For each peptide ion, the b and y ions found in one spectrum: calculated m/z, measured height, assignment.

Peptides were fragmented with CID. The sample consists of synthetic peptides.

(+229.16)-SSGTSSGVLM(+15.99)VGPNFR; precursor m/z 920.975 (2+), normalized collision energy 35
317.202 18 b1
322.187 6 y2
404.234 17 b2
436.230 2 y3
461.256 15 b3
475.250 1 y8^2+
533.283 25 y4
562.303 29 b4
590.305 98 y5
640.327 2 y12^2+
649.335 24 b5
689.373 47 y6
690.851 16 y13^2+
719.361 5 y14^2+
736.367 31 b6
762.877 3 y15^2+
793.389 39 b7
836.408 26 y7
892.457 100 b8
949.492 23 y8
1005.541 92 b9
1048.561 5 y9
1105.582 20 y10
1152.577 40 b10
1192.614 17 y11
1251.645 47 b11
1279.646 17 y12
1308.667 21 b12
1380.694 6 y13
1437.715 12 y14
1519.762 4 b14
1524.748 14 y15
1666.831 10 b15

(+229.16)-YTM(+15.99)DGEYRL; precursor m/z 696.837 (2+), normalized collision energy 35
393.234 7 b1
451.266 64 y3
631.290 14 b8^2+
637.330 100 y5
641.317 71 b3
756.344 57 b4
942.408 43 b6

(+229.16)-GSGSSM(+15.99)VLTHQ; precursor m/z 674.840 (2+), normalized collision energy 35
284.135 45 y2
385.183 30 y3
498.267 15 y4
518.277 5 b4
597.336 10 y5
601.805 100 b10^2+
605.309 10 b5
752.345 20 b6
851.413 30 b7
964.497 80 b8
1065.545 95 b9
1202.604 5 b10

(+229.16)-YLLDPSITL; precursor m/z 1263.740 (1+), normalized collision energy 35
393.234 3 b1
506.318 7 b2
530.318 1 y5
619.402 9 b3
734.429 100 b4
918.513 5 b6
1031.597 13 b7
1132.645 11 b8

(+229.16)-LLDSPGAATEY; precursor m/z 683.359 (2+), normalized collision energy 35
311.124 20 y2
343.254 13 b1
412.171 40 y3
456.338 13 b2
483.209 27 y4
571.365 27 b3
658.397 80 b4
708.320 53 y7
795.352 13 y8
812.472 13 b6
883.509 67 b7
954.546 100 b8
1023.463 7 y10
1055.593 80 b9
1184.636 13 b10

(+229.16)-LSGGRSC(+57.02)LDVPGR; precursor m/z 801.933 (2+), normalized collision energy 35
329.193 6 y3
343.254 1 b1
394.235 1 b6^2+
428.262 72 y4
543.289 1 y5
544.329 1 b4
558.783 1 y10^2+
588.306 10 b9^2+
630.809 1 y12^2+
637.840 4 b10^2+
656.373 1 y6
686.366 1 b11^2+
700.430 3 b5
714.877 3 b12^2+
787.462 4 b6
816.403 1 y7
903.435 3 y8
1060.577 1 b8
1175.604 100 b9
1274.672 7 b10
1428.747 3 b12

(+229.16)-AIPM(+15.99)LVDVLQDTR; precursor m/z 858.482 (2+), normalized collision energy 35
276.167 40 y2
301.207 42 b1
391.194 3 y3
414.291 100 b2
511.344 1 b3
519.252 3 y4
632.336 6 y5
658.380 4 b4
731.405 78 y6
771.464 6 b5
846.432 8 y7
870.532 6 b6
945.500 8 y8
985.559 39 b7
1058.584 6 y9
1084.627 9 b8
1197.711 6 b9
1205.620 2 y10
1302.672 93 y11
1325.770 3 b10
1415.756 7 y12
1440.797 46 b11
1541.845 4 b12

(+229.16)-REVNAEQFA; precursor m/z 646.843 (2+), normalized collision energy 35
237.123 5 y2
365.182 7 y3
386.271 11 b1
400.235 8 b5^2+
464.756 46 b6^2+
494.225 1 y4
515.314 15 b2
528.785 100 b7^2+
602.320 64 b8^2+
614.382 24 b3
728.425 6 b4
799.462 6 b5
928.505 23 b6
1056.564 24 b7

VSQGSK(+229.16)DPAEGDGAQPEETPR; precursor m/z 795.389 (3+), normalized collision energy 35
272.172 4 y2
364.682 3 y6^2+
372.188 1 b4
373.219 9 y3
428.712 2 y7^2+
466.256 5 b7^2+
492.741 1 y9^2+
502.262 5 y4
550.301 8 b9^2+
578.765 3 y11^2+
614.822 12 b10^2+
631.305 3 y5
643.286 10 y12^2+
678.805 2 y13^2+
700.846 19 b12^2+
727.331 61 y14^2+
728.357 100 y6
729.357 40 b13^2+
764.876 27 b14^2+
784.845 4 y15^2+
816.478 5 b6
828.905 65 b15^2+
856.416 18 y7
877.431 2 b16^2+
927.453 5 y8
931.505 32 b7
941.953 3 b17^2+
963.474 4 y16^2+
984.474 12 y9
1006.474 12 b18^2+
1006.990 9 y17^2+
1035.500 13 y18^2+
1056.998 7 b19^2+
1099.501 10 y10
1105.524 2 b20^2+
1143.046 1 y20^2+
1156.523 19 y11
1228.637 2 b10
1285.566 8 y12
1453.655 3 y14
1568.682 2 y15
1656.803 1 b15

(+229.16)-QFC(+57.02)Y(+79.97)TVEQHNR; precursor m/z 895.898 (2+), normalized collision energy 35
289.162 9 y2
342.165 3 y5^2+
358.229 56 b1
426.221 41 y3
505.297 47 b2
554.279 100 y4
563.737 6 y8^2+
643.753 16 y9^2+
665.328 45 b3
683.322 47 y5
717.287 81 y10^2+
751.820 41 b9^2+
782.390 60 y6
808.842 54 b10^2+
883.438 19 y7
908.357 16 b4
1009.405 17 b5
1108.474 40 b6
1126.468 27 y8
1237.516 92 b7
1286.498 33 y9
1365.575 40 b8
1433.567 61 y10
1502.634 17 b9
1616.677 49 b10